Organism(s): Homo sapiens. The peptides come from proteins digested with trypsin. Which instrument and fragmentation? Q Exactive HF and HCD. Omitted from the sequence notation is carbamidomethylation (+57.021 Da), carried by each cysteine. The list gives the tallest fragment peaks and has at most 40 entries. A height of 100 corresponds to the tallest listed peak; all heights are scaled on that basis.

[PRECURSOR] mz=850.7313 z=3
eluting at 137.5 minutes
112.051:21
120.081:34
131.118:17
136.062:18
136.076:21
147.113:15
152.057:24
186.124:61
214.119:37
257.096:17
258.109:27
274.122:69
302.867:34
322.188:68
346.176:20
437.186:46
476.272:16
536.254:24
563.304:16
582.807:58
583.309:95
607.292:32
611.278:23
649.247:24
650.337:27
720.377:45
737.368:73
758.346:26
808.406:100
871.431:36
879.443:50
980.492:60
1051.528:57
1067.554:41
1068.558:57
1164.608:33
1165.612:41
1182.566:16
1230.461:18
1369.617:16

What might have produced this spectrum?
#1 LCYVALDFEQEMATAASSSSLEK - 0.99

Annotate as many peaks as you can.
y1 147.113
y4 476.272
y5 563.304
y6 650.337
y7 737.368
y8 808.406
y9 879.443
y10 980.492
y11 1051.528
y12 1182.566
b2 274.122
b3 437.186
b4 536.254
b5 607.292
b6 720.377
internal-EQ 258.109
imm F 120.081
imm Y 136.076

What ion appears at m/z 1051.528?
The ion y11 gives the peak at m/z 1051.528; it corresponds to the last 11 residues (ATAASSSSLEK), charge 1+.

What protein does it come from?
Actin, cytoplasmic 2 (ACTG1, P63261), residues 216 to 238; it is shared, with other genes numbering 2.